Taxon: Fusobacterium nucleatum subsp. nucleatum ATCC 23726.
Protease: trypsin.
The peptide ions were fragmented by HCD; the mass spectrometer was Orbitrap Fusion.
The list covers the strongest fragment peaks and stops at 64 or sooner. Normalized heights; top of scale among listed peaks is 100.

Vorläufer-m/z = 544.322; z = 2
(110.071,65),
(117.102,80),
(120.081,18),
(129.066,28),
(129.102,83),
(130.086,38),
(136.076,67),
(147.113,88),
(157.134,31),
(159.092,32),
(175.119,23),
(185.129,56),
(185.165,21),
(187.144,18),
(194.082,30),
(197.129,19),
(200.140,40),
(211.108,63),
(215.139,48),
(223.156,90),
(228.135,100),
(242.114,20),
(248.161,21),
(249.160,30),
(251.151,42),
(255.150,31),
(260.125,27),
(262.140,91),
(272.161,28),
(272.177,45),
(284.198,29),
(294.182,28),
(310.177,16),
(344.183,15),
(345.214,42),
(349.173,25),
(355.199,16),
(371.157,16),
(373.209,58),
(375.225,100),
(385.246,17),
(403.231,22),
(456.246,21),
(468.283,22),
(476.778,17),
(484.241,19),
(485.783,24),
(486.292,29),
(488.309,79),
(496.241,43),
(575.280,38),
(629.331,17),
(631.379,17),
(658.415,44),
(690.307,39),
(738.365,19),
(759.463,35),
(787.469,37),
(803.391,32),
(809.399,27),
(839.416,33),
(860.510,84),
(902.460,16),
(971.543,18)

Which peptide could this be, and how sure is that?
VQTTGIILDK
Estimated confidence: 99%

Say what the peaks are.
129.102 y1-H2O | 130.086 y1-NH3 | 147.113 y1 | 200.140 a2 | 211.108 b2-NH3 | 228.135 b2 | 242.114 internal-TTG-H2O | 260.125 internal-TTG | 262.140 y2 | 272.161 internal-TGI | 373.209 internal-TTGI | 375.225 y3 | 385.246 internal-TGII | 485.783 y9-H2O++ | 488.309 y4 | 658.415 y6 | 759.463 y7 | 860.510 y8 | 971.543 y9-NH3
Looks chimeric with: LAVIDGDVER (2+), giving 175.119 y1 | 185.129 b2 | 284.198 b3 | 403.231 y3 | 575.280 y5 | 690.307 y6 | 803.391 y7 | 902.460 y8